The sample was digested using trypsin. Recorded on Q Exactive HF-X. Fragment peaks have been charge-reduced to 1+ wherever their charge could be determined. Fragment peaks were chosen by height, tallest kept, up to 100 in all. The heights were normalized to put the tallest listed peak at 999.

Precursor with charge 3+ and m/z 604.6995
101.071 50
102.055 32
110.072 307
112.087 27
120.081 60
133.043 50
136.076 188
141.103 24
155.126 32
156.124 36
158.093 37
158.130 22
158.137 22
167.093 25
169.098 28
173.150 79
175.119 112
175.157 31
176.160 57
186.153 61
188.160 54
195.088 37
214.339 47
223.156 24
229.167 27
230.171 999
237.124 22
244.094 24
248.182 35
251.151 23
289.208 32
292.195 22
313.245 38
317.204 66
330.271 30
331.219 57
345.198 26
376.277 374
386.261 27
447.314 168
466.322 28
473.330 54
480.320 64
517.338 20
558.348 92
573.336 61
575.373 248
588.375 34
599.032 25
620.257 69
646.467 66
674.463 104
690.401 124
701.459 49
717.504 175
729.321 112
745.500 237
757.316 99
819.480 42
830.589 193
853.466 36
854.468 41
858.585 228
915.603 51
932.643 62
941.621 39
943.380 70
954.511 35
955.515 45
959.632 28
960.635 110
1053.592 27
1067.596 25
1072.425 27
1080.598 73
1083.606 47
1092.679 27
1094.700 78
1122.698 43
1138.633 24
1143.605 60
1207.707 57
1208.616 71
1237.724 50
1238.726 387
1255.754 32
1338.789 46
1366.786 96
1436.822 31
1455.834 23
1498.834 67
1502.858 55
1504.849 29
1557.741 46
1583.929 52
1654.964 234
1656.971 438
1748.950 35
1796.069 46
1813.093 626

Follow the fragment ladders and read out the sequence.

Converting the precursor at m/z 604.6995 (3+) to neutral mass gives 1811.077 Da.

y series, reading in from the C-terminus, initial value water plus a proton (19.018):
y1 376.277: +357.259 = K(+229.16)
y2 447.314: +71.037 = A
y3 575.373: +128.059 = Q
y4 690.401: +115.028 = D
y5 853.466: +163.065 = Y
y6 954.511: +101.045 = T
y7 1067.596: +113.085 = L/I
y8 1138.633: +71.037 = A
What remains between the final y ion and the whole peptide (MH+)? 673.45 = a gap that could be K(+229.16) + S, after taking off the terminal +229.16

Take a proton (1.007) as the start and read the b series from the N-terminus:
b1 317.204: +316.197 = S with the terminal +229.16
b2 674.463: +357.259 = K(+229.16)
b3 745.500: +71.037 = A
b4 858.585: +113.085 = L/I
b5 959.632: +101.047 = T
b6 1122.698: +163.066 = Y
b7 1237.724: +115.026 = D
b9 1436.822: +199.098 = a gap that could be A + Q
Remainder from the last b ion to MH+ minus water: 357.25 = K(+229.16)

Peptide: (tmt)-SK(tmt)ALTYDQAK(tmt) | calculated mass: 1811.076 Da. These steps cannot tell L from I.

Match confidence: secure, 99%
Identified fragments: whole tag at 230.171, y1+ at 376.277, y3+ at 575.373, b3+ at 745.500, b4+ at 858.585, a4+ at 830.589, imm. Y at 136.076, a3+ at 717.504, y2+ at 447.314, y4+ at 690.401, b2+ at 674.463, y3-NH3+ at 558.348, a6+ at 1094.700, a2+ at 646.467, b1+ at 317.204, b5++ at 480.320, b7+ at 1237.724, imm. Q at 101.071, b6+ at 1122.698, b5-H2O+ at 941.621, y5+ at 853.466, y6+ at 954.511, a1+ at 289.208, b9+ at 1436.822, b5+ at 959.632, y7+ at 1067.596, p-NH3+++ at 599.032, y8+ at 1138.633